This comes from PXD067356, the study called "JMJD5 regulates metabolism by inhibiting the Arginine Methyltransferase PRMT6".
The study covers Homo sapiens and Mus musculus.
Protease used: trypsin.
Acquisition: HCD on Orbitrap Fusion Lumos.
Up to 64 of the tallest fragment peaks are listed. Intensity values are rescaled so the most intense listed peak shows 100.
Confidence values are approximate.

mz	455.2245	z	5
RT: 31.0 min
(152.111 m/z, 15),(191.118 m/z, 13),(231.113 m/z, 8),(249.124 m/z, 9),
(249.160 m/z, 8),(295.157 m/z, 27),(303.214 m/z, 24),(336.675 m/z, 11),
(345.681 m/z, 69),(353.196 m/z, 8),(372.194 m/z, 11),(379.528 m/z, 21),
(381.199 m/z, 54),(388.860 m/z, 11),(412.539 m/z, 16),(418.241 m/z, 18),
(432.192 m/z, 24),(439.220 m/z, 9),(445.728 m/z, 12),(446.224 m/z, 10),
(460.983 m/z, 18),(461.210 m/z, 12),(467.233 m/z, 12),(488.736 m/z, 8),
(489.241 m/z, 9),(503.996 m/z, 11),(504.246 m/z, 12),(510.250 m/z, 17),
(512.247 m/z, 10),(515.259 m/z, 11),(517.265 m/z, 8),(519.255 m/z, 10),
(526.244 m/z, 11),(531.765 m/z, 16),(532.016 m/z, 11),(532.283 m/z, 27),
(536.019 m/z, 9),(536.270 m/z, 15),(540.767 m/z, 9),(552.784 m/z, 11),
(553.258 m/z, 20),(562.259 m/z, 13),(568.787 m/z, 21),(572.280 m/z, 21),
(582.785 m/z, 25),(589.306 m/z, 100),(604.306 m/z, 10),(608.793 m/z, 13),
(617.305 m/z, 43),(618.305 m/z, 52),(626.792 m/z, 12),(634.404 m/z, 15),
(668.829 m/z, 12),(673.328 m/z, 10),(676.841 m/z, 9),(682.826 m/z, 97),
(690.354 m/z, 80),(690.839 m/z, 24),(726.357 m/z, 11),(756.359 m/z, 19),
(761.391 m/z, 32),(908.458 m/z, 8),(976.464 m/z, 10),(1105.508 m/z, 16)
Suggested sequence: MKGDYHRYLAEFATGNDRK (confidence 99%)
Molecular formula: C99H150N30O30S; Theoretical neutral mass: 2271.0855 Da; Precursor error: +0.3 ppm; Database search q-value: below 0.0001; Precursor neutral mass: 2271.086 Da; Order not shown by the fragments: M1-D4, Y5-Y8, R18-K19
Explained peaks: y5+ = 589.31 | b11++ = 682.83 | y6+ = 690.35 | y6++ = 345.68 | y7++ = 381.20 | b10++ = 618.31 | y7+ = 761.39 | y5++ = 295.16 | y4+ = 532.28 | b9++ = 582.79 | y2+ = 303.21 | b4+ = 432.19 | y5-NH3+ = 572.28 | b12++ = 756.36 | y3+ = 418.24 | y9-H2O++ = 510.25 | b10+++ = 412.54 | y2++ = 152.11 | y8-H2O++ = 445.73 | b8++ = 526.24 | b9+++ = 388.86 | y4-NH3+ = 515.26 | y6-H2O++ = 336.68 | y7-H2O++ = 372.19 | y6-NH3+ = 673.33 | y8-NH3++ = 446.22 | y9++ = 519.26 | y8+ = 908.46